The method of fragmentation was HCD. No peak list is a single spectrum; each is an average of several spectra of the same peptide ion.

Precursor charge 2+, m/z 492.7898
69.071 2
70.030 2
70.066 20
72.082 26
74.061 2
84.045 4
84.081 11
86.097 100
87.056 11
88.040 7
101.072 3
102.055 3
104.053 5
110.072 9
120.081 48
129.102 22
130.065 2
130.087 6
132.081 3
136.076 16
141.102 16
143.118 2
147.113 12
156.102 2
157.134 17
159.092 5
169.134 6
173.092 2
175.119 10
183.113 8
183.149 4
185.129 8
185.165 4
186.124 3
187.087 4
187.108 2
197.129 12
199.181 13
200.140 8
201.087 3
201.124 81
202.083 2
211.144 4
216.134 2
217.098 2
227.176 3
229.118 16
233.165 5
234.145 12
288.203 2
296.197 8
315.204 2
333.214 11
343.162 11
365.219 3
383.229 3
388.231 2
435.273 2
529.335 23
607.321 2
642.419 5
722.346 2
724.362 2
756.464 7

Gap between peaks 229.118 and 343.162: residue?
A difference of 114.044 is observed; it matches asparagine (N), residue mass 114.043.

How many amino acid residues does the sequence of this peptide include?
Number of residues: 9.

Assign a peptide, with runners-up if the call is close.
DLNLPVVSK
Est. probability: 99%

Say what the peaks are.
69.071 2 ?
70.030 2 ?
70.066 20 immonium P
72.082 26 immonium V
74.061 2 ?
84.045 4 ?
84.081 11 immonium K-NH3
86.097 100 immonium L/I
87.056 11 immonium N
88.040 7 a1
101.072 3 ?
102.055 3 ?
104.053 5 ?
110.072 9 ?
120.081 48 ?
129.102 22 y1-H2O
130.065 2 ?
130.087 6 y1-NH3
132.081 3 ?
136.076 16 ?
141.102 16 ?
143.118 2 ?
147.113 12 y1
156.102 2 ?
157.134 17 ?
159.092 5 ?
169.134 6 int. PV-CO
173.092 2 ?
175.119 10 ?
183.113 8 ?
183.149 4 int. LP-CO
185.129 8 ?
185.165 4 ?
186.124 3 ?
187.087 4 ?
187.108 2 int. VS
197.129 12 int. PV
199.181 13 ?
200.140 8 ?
201.087 3 ?
201.124 81 a2
202.083 2 ?
211.144 4 int. LP
216.134 2 y2-H2O
217.098 2 ?
227.176 3 ?
229.118 16 b2
233.165 5 ?
234.145 12 y2
288.203 2 ?
296.197 8 int. PVV
315.204 2 y3-H2O
333.214 11 y3
343.162 11 b3
365.219 3 ?
383.229 3 int. PVVS
388.231 2 ?
435.273 2 y8(2+)
529.335 23 y5
607.321 2 ?
642.419 5 y6
722.346 2 ?
724.362 2 ?
756.464 7 y7

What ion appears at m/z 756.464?
The peak at m/z 756.464 is y7: the last 7 residues (NLPVVSK), charge 1+.

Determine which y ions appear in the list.
y1, y2, y3, y5, y6, y7 and y8.

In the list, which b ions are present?
b2 and b3.

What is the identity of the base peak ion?
Assignment for m/z 86.097: immonium L/I, i.e. the immonium ion of leucine or isoleucine.